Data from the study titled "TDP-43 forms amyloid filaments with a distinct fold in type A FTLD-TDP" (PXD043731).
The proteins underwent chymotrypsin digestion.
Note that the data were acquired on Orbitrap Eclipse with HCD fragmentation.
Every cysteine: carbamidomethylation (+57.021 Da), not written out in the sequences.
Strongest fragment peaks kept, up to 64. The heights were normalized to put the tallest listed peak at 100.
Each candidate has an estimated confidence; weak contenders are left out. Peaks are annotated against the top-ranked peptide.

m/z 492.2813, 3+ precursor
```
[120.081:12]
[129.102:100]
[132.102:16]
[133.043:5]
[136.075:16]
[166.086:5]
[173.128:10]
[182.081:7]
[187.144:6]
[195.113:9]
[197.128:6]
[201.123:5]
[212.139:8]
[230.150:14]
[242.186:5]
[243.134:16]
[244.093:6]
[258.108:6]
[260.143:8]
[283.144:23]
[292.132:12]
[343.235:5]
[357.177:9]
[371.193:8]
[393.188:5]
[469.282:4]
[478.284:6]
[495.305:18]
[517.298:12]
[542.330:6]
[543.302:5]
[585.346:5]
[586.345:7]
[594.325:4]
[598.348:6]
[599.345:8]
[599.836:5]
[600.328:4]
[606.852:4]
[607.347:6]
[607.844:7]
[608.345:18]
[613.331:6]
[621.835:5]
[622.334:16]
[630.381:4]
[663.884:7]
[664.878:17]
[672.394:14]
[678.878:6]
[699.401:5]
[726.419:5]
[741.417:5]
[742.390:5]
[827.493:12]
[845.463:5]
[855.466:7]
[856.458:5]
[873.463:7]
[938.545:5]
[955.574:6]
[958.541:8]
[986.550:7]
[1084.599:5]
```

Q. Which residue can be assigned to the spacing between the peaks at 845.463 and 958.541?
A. That is a gap of 113.078, so it matches leucine or isoleucine (L/I) (residue mass 113.084).

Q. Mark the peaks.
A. 132.102 y1 +L; 517.298 y4 +KQE; 630.381 y5 +L; 873.463 y7 +DQ; 986.550 y8 +I; 608.345 y10²⁺ +TK; 672.394 y11²⁺ +K; 260.143 b2 +MK; 845.463 b7; 958.541 b8 +L; 607.844 b10²⁺ +KQ; 243.134 y2-H2O; 371.193 y3-H2O; 741.417 y6-NH3; 855.466 y7-H2O; 856.458 y7-NH3; 599.836 y10-NH3²⁺; 663.884 y11-NH3²⁺; 585.346 b5-NH3; 599.345 b10-NH3²⁺; 343.235 TKI internal; 357.177 IDQ internal

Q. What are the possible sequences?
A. MKTKIDQLKQEL
P(correct): 99%
Could also be: none close

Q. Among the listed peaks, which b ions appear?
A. b2, b7, b8 and b10.

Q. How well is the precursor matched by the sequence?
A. The expected m/z is 492.2814, making the error -0.3 ppm.

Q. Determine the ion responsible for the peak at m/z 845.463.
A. m/z: 845.463 | Ion: b7 | Description: the first 7 residues (MKTKIDQ), charge 1+